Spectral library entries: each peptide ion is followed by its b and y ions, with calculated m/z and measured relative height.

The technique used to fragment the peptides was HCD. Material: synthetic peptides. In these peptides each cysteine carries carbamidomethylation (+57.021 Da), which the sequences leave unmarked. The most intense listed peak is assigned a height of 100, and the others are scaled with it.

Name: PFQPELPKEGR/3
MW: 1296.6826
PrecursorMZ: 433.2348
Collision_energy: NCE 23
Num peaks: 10
245.128 31 b2
293.669 31 y5²⁺
350.211 23 y6²⁺
373.187 23 b3
463.259 100 y8²⁺
527.288 38 y9²⁺
586.331 31 y5
599.282 15 b5
600.822 54 y10²⁺
925.510 23 y8

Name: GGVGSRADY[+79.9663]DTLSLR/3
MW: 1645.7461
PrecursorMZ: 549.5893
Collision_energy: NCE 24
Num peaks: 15
115.050 1 b2
136.074 1 immonium Y
175.119 1 y1
214.119 5 b3
375.235 13 y3
488.319 9 y4
529.701 4 b10²⁺
531.729 1 y8²⁺
580.224 6 b11²⁺
589.367 5 y5
645.298 3 y10²⁺
688.814 12 y11²⁺
704.394 4 y6
717.325 100 y12²⁺
766.859 9 y13²⁺

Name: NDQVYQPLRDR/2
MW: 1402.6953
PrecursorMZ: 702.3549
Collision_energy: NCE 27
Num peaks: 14
175.119 29 y1
230.077 2 b2
290.146 3 y2
358.136 13 b3
392.725 1 y6²⁺
457.204 9 b4
474.257 3 y7²⁺
523.791 2 y8²⁺
587.820 100 y9²⁺
620.267 3 b5
645.333 3 y10²⁺
656.384 5 y5
748.326 2 b6
1229.591 14 b10

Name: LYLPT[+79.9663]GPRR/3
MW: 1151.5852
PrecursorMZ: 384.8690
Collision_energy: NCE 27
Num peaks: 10
175.119 37 y1
243.151 43 y4²⁺
277.155 57 b2
382.184 21 y6²⁺
390.239 100 b3
428.273 4 y3
438.726 32 y7²⁺
485.294 26 y4
520.258 9 y8²⁺
763.361 9 y6

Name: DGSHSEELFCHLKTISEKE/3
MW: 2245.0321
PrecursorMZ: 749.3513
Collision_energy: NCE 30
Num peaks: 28
148.060 30 y1
276.155 100 y2
397.147 43 b4
405.198 11 y3
484.179 21 b5
492.230 38 y4
501.712 9 b9²⁺
542.803 19 y9²⁺
613.221 22 b6
622.819 9 y10²⁺
650.257 57 b11²⁺
706.362 61 y6
706.799 17 b12²⁺
742.264 43 b7
770.846 28 b13²⁺
817.416 24 y13²⁺
821.370 19 b14²⁺
834.457 55 y7
855.348 51 b8
877.912 20 b15²⁺
881.938 23 y14²⁺
921.428 27 b16²⁺
925.454 75 y15²⁺
947.541 32 y8
985.949 48 b17²⁺
1002.416 35 b9
1084.600 15 y9
1162.447 17 b10

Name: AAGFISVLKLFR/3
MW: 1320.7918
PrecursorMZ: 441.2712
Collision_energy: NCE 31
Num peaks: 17
143.081 24 b2
175.119 12 y1
200.103 3 b3
322.187 7 y2
338.729 5 y5²⁺
388.263 5 y6²⁺
431.779 32 y7²⁺
435.271 19 y3
488.321 20 y8²⁺
561.855 6 y9²⁺
563.366 29 y4
590.366 23 y10²⁺
625.885 9 y11²⁺
676.450 48 y5
775.519 25 y6
862.551 100 y7
975.635 18 y8

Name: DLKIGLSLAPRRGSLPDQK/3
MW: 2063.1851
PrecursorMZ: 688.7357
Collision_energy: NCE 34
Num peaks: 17
147.113 18 y1
229.118 8 b2
244.129 2 y4²⁺
275.171 9 y2
344.187 2 y6²⁺
357.213 6 b3
470.297 13 b4
487.251 5 y4
577.325 3 y10²⁺
669.386 3 y12²⁺
712.902 8 y13²⁺
769.444 9 y14²⁺
797.955 89 y15²⁺
838.004 4 b16²⁺
854.497 100 y16²⁺
895.518 14 b17²⁺
918.544 25 y17²⁺

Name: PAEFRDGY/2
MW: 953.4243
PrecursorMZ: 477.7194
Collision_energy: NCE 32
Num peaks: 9
169.097 18 b2
182.081 8 y1
298.140 5 b3
358.672 2 b6²⁺
510.231 4 y4
657.299 38 y5
773.358 2 b7
786.342 57 y6
857.379 100 y7

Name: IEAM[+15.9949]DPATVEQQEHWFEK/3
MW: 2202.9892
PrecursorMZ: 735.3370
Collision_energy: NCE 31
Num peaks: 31
147.113 21 y1
243.134 85 b2
276.155 15 y2
314.171 22 b3
373.685 3 y5²⁺
423.224 22 y3
461.206 3 b4
566.265 3 y8²⁺
576.233 7 b5
609.303 25 y4
630.786 7 y9²⁺
680.320 10 y10²⁺
730.844 13 y11²⁺
744.323 3 b7
746.362 24 y5
766.362 10 y12²⁺
814.889 100 y13²⁺
845.371 4 b8
872.402 30 y14²⁺
875.405 12 y6
945.920 7 y15²⁺
981.439 20 y16²⁺
1003.463 20 y7
1045.960 7 y17²⁺
1131.522 11 y8
1260.564 35 y9
1359.633 19 y10
1460.680 11 y11
1531.718 3 y12
1628.770 10 y13
1743.797 4 y14

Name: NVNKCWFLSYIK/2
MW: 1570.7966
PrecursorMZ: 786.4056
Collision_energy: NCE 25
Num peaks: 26
147.113 27 y1
214.119 47 b2
260.197 29 y2
328.162 12 b3
423.260 20 y3
456.257 10 b4
510.292 33 y4
575.279 16 b9²⁺
616.287 14 b5
622.828 13 y9²⁺
623.376 14 y5
656.811 6 b10²⁺
679.850 100 y10²⁺
713.353 4 b11²⁺
729.384 14 y11²⁺
770.445 25 y6
802.366 8 b6
949.435 9 b7
956.524 25 y7
1062.519 17 b8
1116.555 86 y8
1149.551 5 b9
1244.650 27 y9
1312.614 17 b10
1358.693 45 y10
1425.698 14 b11

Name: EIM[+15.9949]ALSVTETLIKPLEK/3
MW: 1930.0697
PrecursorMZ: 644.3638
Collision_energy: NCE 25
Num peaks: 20
147.113 2 y1
243.134 7 b2
390.169 4 b3
461.206 3 b4
471.305 3 y8²⁺
486.292 8 y4
535.826 2 y9²⁺
574.291 1 b5
586.350 14 y10²⁺
614.387 6 y5
635.884 16 y11²⁺
679.401 100 y12²⁺
727.471 6 y6
735.943 46 y13²⁺
771.461 53 y14²⁺
840.555 2 y7
844.979 29 y15²⁺
941.603 3 y8
1070.646 2 y9
1171.693 3 y10

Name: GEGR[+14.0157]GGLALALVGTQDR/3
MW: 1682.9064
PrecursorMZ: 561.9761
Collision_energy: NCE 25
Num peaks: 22
175.119 3 y1
290.146 2 y2
338.175 7 y6²⁺
356.690 2 b8²⁺
394.717 3 y7²⁺
413.233 12 b9²⁺
418.204 4 y3
448.751 44 b10²⁺
505.293 25 b11²⁺
519.252 15 y4
554.827 3 b12²⁺
576.274 100 y5
583.338 1 b13²⁺
635.859 3 y13²⁺
641.337 3 b7
675.342 49 y6
712.374 12 b8
788.426 17 y7
825.458 11 b9
859.463 8 y8
896.495 36 b10
1009.579 16 b11